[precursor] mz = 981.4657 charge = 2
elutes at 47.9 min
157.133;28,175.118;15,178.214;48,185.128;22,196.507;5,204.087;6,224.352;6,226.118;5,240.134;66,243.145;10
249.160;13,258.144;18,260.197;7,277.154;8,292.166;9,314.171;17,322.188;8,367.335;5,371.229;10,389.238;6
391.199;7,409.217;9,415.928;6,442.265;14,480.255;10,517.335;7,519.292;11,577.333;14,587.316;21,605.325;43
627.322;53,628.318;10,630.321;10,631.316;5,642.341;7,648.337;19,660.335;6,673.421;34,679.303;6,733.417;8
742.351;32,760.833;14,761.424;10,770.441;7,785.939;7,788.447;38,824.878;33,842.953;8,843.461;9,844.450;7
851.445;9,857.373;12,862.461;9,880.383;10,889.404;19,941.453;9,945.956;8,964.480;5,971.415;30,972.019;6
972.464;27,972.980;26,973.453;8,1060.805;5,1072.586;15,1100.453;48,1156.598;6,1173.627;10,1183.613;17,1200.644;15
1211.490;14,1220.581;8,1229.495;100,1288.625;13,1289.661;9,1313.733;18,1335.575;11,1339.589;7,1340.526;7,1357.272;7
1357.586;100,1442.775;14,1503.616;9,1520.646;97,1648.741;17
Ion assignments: 175.118 [y(1) +R] | 322.188 [y(2) +F] | 409.217 [y(3) +S] | 480.255 [y(4) +A] | 627.322 [y(5) +F] | 742.351 [y(6) +D] | 857.373 [y(7) +D] | 971.415 [y(8) +N] | 1100.453 [y(9) +E] | 1229.495 [y(10) +E] | 1357.586 [y(11) +K] | 679.303 [y(11)^2] | 1520.646 [y(12) +Y] | 760.833 [y(12)^2] | 1648.741 [y(13) +K] | 824.878 [y(13)^2] | 889.404 [y(14)^2 +E] | 945.956 [y(15)^2 +L] | 185.128 [b(2) +AL] | 314.171 [b(3) +E] | 442.265 [b(4) +K] | 605.325 [b(5) +Y] | 733.417 [b(6) +K] | 862.461 [b(7) +E] | 1220.581 [b(10) +END] | 1211.490 [y(10)-H2O] | 1339.589 [y(11)-H2O] | 1503.616 [y(12)-NH3] | 880.383 [y(14)-H2O^2] | 587.316 [b(5)-H2O] | 844.450 [b(7)-H2O] | 157.133 [a(2)] | 577.333 [a(5)] | 972.464 [p-H2O^2] | 240.134 [int. EK-H2O] | 258.144 [int. EK] | 292.166 [int. KY] | 371.229 [int. LEK]
Proposed peptide: ALEKYKEENDDFASFR
Estimated probability: 99%
Modifications: none; Formula: C87H128N22O30; Monoisotopic mass: 1960.9167 Da; Cleavages seen: 15 of 15; Observed mass: 1960.917 Da

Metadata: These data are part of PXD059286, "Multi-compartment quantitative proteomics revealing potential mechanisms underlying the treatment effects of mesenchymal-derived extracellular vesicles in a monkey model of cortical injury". Derived from Macaca mulatta. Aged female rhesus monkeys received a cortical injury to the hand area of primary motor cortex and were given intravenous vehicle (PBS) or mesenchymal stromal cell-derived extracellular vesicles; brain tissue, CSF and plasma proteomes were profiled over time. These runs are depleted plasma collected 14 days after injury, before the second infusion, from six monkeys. Sample conditions: material: depleted plasma; health: cortical injury of primary motor cortex; time: 14 days after injury (before second infusion). Digestion enzyme: trypsin. Note that the data were acquired on Orbitrap Fusion Lumos with HCD fragmentation.